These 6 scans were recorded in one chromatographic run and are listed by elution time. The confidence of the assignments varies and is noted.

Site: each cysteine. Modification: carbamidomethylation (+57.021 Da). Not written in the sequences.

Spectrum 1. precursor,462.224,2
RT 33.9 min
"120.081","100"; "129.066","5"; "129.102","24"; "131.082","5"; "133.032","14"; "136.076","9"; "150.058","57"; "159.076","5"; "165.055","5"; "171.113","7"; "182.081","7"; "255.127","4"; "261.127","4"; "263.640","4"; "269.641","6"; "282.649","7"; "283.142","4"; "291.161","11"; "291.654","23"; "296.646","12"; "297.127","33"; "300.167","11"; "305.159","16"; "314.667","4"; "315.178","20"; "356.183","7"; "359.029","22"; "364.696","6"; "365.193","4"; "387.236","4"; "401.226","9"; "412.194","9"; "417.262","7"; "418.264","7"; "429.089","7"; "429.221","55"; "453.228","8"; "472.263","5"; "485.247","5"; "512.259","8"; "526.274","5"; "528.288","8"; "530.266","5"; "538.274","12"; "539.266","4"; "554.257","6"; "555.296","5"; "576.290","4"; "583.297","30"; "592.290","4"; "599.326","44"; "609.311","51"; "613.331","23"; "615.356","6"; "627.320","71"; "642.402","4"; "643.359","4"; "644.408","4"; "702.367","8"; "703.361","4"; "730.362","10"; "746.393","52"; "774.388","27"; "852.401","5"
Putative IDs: {"ASRNPTFM": "90%", "AQDVGRMF": "5%"}
More than one peptide fits the precursor and some of the fragments.
Annotation for the first candidate:
"120.081","100" [imm. F]; "129.066","5" [?]; "129.102","24" [?]; "131.082","5" [a2]; "133.032","14" [?]; "136.076","9" [?]; "150.058","57" [y1]; "159.076","5" [b2]; "165.055","5" [?]; "171.113","7" [?]; "182.081","7" [?]; "255.127","4" [b5-NH3^2+]; "261.127","4" [?]; "263.640","4" [b5^2+]; "269.641","6" [?]; "282.649","7" [?]; "283.142","4" [?]; "291.161","11" [?]; "291.654","23" [?]; "296.646","12" [?]; "297.127","33" [y2]; "300.167","11" [?]; "305.159","16" [b6-H2O^2+]; "314.667","4" [?]; "315.178","20" [b3]; "356.183","7" [?]; "359.029","22" [?]; "364.696","6" [?]; "365.193","4" [?]; "387.236","4" [?]; "401.226","9" [a4]; "412.194","9" [b4-NH3]; "417.262","7" [?]; "418.264","7" [?]; "429.089","7" [?]; "429.221","55" [b4]; "453.228","8" [?]; "472.263","5" [?]; "485.247","5" [?]; "512.259","8" [?]; "526.274","5" [b5]; "528.288","8" [?]; "530.266","5" [?]; "538.274","12" [?]; "539.266","4" [?]; "554.257","6" [?]; "555.296","5" [?]; "576.290","4" [?]; "583.297","30" [?]; "592.290","4" [?]; "599.326","44" [a6]; "609.311","51" [b6-H2O]; "613.331","23" [?]; "615.356","6" [?]; "627.320","71" [b6]; "642.402","4" [?]; "643.359","4" [?]; "644.408","4" [?]; "702.367","8" [?]; "703.361","4" [?]; "730.362","10" [?]; "746.393","52" [a7]; "774.388","27" [b7]; "852.401","5" [y7]

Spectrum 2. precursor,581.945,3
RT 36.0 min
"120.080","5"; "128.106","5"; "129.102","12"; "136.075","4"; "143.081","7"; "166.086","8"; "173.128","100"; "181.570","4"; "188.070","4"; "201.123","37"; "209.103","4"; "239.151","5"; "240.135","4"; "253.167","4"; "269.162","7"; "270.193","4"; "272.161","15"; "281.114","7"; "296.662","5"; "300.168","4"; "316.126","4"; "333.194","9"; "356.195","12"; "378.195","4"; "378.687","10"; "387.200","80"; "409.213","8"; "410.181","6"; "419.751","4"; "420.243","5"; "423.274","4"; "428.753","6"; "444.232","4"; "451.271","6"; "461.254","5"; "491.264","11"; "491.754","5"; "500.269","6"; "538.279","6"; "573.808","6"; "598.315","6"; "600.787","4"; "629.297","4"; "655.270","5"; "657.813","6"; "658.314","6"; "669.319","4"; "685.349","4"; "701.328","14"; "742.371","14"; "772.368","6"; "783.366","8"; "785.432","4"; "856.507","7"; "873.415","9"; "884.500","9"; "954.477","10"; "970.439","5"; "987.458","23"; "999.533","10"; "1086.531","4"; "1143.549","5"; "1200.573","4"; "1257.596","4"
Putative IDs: {"TVAASGGGGVNMGSHQKW": "99%"}
Annotation:
"120.080","5" [?]; "128.106","5" [?]; "129.102","12" [?]; "136.075","4" [?]; "143.081","7" [int. AA]; "166.086","8" [?]; "173.128","100" [a2]; "181.570","4" [?]; "188.070","4" [?]; "201.123","37" [b2]; "209.103","4" [?]; "239.151","5" [?]; "240.135","4" [?]; "253.167","4" [?]; "269.162","7" [?]; "270.193","4" [?]; "272.161","15" [b3]; "281.114","7" [?]; "296.662","5" [?]; "300.168","4" [?]; "316.126","4" [?]; "333.194","9" [y2]; "356.195","12" [?]; "378.195","4" [?]; "378.687","10" [?]; "387.200","80" [?]; "409.213","8" [?]; "410.181","6" [int. GSHQ]; "419.751","4" [?]; "420.243","5" [?]; "423.274","4" [?]; "428.753","6" [?]; "444.232","4" [y3-NH3]; "451.271","6" [?]; "461.254","5" [y3]; "491.264","11" [?]; "491.754","5" [?]; "500.269","6" [?]; "538.279","6" [?]; "573.808","6" [?]; "598.315","6" [y4]; "600.787","4" [y11^2+]; "629.297","4" [y12^2+]; "655.270","5" [?]; "657.813","6" [y13^2+]; "658.314","6" [b9]; "669.319","4" [?]; "685.349","4" [y5]; "701.328","14" [y14^2+]; "742.371","14" [y6]; "772.368","6" [y16^2+]; "783.366","8" [?]; "785.432","4" [?]; "856.507","7" [?]; "873.415","9" [y7]; "884.500","9" [?]; "954.477","10" [?]; "970.439","5" [y8-NH3]; "987.458","23" [y8]; "999.533","10" [?]; "1086.531","4" [y9]; "1143.549","5" [y10]; "1200.573","4" [y11]; "1257.596","4" [y12]

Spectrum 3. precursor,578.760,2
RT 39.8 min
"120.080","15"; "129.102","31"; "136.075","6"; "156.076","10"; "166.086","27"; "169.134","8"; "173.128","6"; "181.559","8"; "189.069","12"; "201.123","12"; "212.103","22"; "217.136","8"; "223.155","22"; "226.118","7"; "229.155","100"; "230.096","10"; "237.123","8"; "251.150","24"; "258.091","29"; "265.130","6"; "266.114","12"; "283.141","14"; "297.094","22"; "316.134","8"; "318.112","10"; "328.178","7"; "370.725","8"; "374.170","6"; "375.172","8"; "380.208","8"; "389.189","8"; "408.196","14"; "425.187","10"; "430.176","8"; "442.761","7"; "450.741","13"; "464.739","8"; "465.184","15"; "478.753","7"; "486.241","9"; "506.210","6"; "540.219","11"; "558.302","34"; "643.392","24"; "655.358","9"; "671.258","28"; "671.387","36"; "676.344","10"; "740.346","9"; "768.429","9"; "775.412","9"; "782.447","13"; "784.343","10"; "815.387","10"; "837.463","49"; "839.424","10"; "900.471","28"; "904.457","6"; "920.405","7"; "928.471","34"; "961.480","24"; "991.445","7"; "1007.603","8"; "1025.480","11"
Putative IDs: {"MGEVM[Oxidation]REAAF": "90%"}
Annotation:
"120.080","15" [imm. F]; "129.102","31" [?]; "136.075","6" [?]; "156.076","10" [?]; "166.086","27" [y1]; "169.134","8" [?]; "173.128","6" [?]; "181.559","8" [?]; "189.069","12" [b2]; "201.123","12" [?]; "212.103","22" [?]; "217.136","8" [?]; "223.155","22" [?]; "226.118","7" [?]; "229.155","100" [?]; "230.096","10" [?]; "237.123","8" [y2]; "251.150","24" [?]; "258.091","29" [?]; "265.130","6" [?]; "266.114","12" [?]; "283.141","14" [?]; "297.094","22" [?]; "316.134","8" [?]; "318.112","10" [b3]; "328.178","7" [?]; "370.725","8" [?]; "374.170","6" [?]; "375.172","8" [?]; "380.208","8" [?]; "389.189","8" [?]; "408.196","14" [?]; "425.187","10" [b7^2+]; "430.176","8" [?]; "442.761","7" [?]; "450.741","13" [?]; "464.739","8" [?]; "465.184","15" [?]; "478.753","7" [?]; "486.241","9" [?]; "506.210","6" [?]; "540.219","11" [?]; "558.302","34" [?]; "643.392","24" [?]; "655.358","9" [?]; "671.258","28" [?]; "671.387","36" [?]; "676.344","10" [y6-CH4SO]; "740.346","9" [y6]; "768.429","9" [?]; "775.412","9" [y7-CH4SO]; "782.447","13" [?]; "784.343","10" [?]; "815.387","10" [?]; "837.463","49" [?]; "839.424","10" [y7]; "900.471","28" [?]; "904.457","6" [y8-CH4SO]; "920.405","7" [b8]; "928.471","34" [?]; "961.480","24" [y9-CH4SO]; "991.445","7" [b9]; "1007.603","8" [?]; "1025.480","11" [y9]

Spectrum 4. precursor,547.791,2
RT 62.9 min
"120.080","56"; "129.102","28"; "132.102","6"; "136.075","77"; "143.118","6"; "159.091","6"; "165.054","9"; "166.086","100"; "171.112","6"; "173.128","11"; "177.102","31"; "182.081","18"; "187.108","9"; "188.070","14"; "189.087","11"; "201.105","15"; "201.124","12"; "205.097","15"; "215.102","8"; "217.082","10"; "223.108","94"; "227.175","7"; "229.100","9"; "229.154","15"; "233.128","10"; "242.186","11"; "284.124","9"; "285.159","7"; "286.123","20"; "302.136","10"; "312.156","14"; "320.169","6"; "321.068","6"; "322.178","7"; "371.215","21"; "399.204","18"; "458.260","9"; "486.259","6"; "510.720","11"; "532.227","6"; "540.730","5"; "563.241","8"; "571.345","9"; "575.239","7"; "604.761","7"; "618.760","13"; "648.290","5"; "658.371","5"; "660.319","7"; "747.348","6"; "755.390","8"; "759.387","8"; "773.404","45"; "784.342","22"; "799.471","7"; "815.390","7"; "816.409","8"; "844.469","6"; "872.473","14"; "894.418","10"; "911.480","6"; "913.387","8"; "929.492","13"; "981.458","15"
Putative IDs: {"LKESISDVGF": "99%"}
Annotation:
"120.080","56" [imm. F]; "129.102","28" [?]; "132.102","6" [?]; "136.075","77" [?]; "143.118","6" [?]; "159.091","6" [?]; "165.054","9" [?]; "166.086","100" [y1]; "171.112","6" [?]; "173.128","11" [?]; "177.102","31" [?]; "182.081","18" [?]; "187.108","9" [?]; "188.070","14" [?]; "189.087","11" [?]; "201.105","15" [?]; "201.124","12" [?]; "205.097","15" [y2-H2O]; "215.102","8" [?]; "217.082","10" [?]; "223.108","94" [y2]; "227.175","7" [?]; "229.100","9" [?]; "229.154","15" [?]; "233.128","10" [?]; "242.186","11" [b2]; "284.124","9" [int. SDV-H2O]; "285.159","7" [?]; "286.123","20" [?]; "302.136","10" [int. SDV]; "312.156","14" [?]; "320.169","6" [?]; "321.068","6" [?]; "322.178","7" [y3]; "371.215","21" [?]; "399.204","18" [?]; "458.260","9" [b4]; "486.259","6" [?]; "510.720","11" [?]; "532.227","6" [?]; "540.730","5" [?]; "563.241","8" [?]; "571.345","9" [b5]; "575.239","7" [?]; "604.761","7" [?]; "618.760","13" [?]; "648.290","5" [?]; "658.371","5" [b6]; "660.319","7" [?]; "747.348","6" [?]; "755.390","8" [b7-H2O]; "759.387","8" [?]; "773.404","45" [b7]; "784.342","22" [?]; "799.471","7" [?]; "815.390","7" [?]; "816.409","8" [?]; "844.469","6" [?]; "872.473","14" [b8]; "894.418","10" [?]; "911.480","6" [b9-H2O]; "913.387","8" [?]; "929.492","13" [b9]; "981.458","15" [?]

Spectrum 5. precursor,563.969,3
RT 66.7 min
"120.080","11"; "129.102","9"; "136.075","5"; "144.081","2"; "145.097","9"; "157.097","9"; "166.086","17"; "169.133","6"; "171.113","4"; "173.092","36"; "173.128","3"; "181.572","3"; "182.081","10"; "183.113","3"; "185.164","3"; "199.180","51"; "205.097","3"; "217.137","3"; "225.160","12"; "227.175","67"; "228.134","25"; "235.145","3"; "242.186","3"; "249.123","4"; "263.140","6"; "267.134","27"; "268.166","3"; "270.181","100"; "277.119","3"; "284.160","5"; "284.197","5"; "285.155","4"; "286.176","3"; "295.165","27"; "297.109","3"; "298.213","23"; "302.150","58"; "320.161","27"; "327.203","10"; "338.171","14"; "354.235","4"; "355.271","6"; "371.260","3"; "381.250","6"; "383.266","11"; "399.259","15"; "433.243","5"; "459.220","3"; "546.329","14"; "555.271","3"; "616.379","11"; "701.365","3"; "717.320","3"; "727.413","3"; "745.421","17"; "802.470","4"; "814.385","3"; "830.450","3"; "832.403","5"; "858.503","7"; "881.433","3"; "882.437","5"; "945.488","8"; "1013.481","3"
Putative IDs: {"QKANDQFLESQRLL": "60%"}
Annotation:
"120.080","11" [b2-H2O^2+]; "129.102","9" [?]; "136.075","5" [?]; "144.081","2" [?]; "145.097","9" [?]; "157.097","9" [?]; "166.086","17" [?]; "169.133","6" [?]; "171.113","4" [?]; "173.092","36" [?]; "173.128","3" [?]; "181.572","3" [?]; "182.081","10" [?]; "183.113","3" [?]; "185.164","3" [?]; "199.180","51" [?]; "205.097","3" [?]; "217.137","3" [?]; "225.160","12" [?]; "227.175","67" [y2-H2O]; "228.134","25" [?]; "235.145","3" [?]; "242.186","3" [?]; "249.123","4" [?]; "263.140","6" [?]; "267.134","27" [?]; "268.166","3" [?]; "270.181","100" [?]; "277.119","3" [?]; "284.160","5" [?]; "284.197","5" [?]; "285.155","4" [?]; "286.176","3" [?]; "295.165","27" [?]; "297.109","3" [?]; "298.213","23" [?]; "302.150","58" [?]; "320.161","27" [?]; "327.203","10" [?]; "338.171","14" [?]; "354.235","4" [?]; "355.271","6" [?]; "371.260","3" [?]; "381.250","6" [?]; "383.266","11" [?]; "399.259","15" [?]; "433.243","5" [?]; "459.220","3" [?]; "546.329","14" [?]; "555.271","3" [?]; "616.379","11" [y5]; "701.365","3" [?]; "717.320","3" [?]; "727.413","3" [y6-H2O]; "745.421","17" [y6]; "802.470","4" [?]; "814.385","3" [b7-H2O]; "830.450","3" [?]; "832.403","5" [b7]; "858.503","7" [y7]; "881.433","3" [?]; "882.437","5" [?]; "945.488","8" [b8]; "1013.481","3" [?]

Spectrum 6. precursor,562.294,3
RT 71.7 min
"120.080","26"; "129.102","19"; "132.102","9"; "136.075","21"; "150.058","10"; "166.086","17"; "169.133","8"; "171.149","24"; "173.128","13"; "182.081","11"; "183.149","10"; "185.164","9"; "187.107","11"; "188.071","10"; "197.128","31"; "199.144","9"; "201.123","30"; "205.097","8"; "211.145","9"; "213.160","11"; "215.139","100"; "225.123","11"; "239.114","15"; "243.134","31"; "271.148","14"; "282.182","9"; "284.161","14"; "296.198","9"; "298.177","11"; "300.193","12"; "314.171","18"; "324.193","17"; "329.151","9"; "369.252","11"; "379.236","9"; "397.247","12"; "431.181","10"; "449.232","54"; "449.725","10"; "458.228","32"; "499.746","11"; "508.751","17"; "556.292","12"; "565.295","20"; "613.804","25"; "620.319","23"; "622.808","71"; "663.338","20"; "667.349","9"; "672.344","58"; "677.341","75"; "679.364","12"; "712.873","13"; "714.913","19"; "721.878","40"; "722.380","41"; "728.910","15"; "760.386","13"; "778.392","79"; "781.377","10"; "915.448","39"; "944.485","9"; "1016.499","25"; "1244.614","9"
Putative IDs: {"EIVVDLTHTGPSNRF": "99%"}
Annotation:
"120.080","26" [imm. F]; "129.102","19" [?]; "132.102","9" [?]; "136.075","21" [?]; "150.058","10" [?]; "166.086","17" [y1]; "169.133","8" [?]; "171.149","24" [int. VV-CO]; "173.128","13" [?]; "182.081","11" [?]; "183.149","10" [?]; "185.164","9" [int. IV-CO]; "187.107","11" [?]; "188.071","10" [?]; "197.128","31" [?]; "199.144","9" [int. VV]; "201.123","30" [?]; "205.097","8" [?]; "211.145","9" [?]; "213.160","11" [int. IV]; "215.139","100" [a2]; "225.123","11" [b2-H2O]; "239.114","15" [int. TH]; "243.134","31" [b2]; "271.148","14" [?]; "282.182","9" [?]; "284.161","14" [?]; "296.198","9" [?]; "298.177","11" [?]; "300.193","12" [?]; "314.171","18" [int. VVD]; "324.193","17" [b3-H2O]; "329.151","9" [?]; "369.252","11" [?]; "379.236","9" [?]; "397.247","12" [?]; "431.181","10" [?]; "449.232","54" [?]; "449.725","10" [?]; "458.228","32" [y8^2+]; "499.746","11" [y9-H2O^2+]; "508.751","17" [y9^2+]; "556.292","12" [?]; "565.295","20" [y10^2+]; "613.804","25" [y11-H2O^2+]; "620.319","23" [y5]; "622.808","71" [y11^2+]; "663.338","20" [y12-H2O^2+]; "667.349","9" [?]; "672.344","58" [y12^2+]; "677.341","75" [y6]; "679.364","12" [?]; "712.873","13" [y13-H2O^2+]; "714.913","19" [?]; "721.878","40" [y13^2+]; "722.380","41" [y13^2+ isotope]; "728.910","15" [?]; "760.386","13" [?]; "778.392","79" [y7]; "781.377","10" [?]; "915.448","39" [y8]; "944.485","9" [?]; "1016.499","25" [y9]; "1244.614","9" [y11]

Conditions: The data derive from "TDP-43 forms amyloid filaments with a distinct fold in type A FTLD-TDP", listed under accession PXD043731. The sample derives from Homo sapiens. Proteolysis: chymotrypsin. Peptides were fragmented with HCD and the spectra were recorded on Orbitrap Eclipse.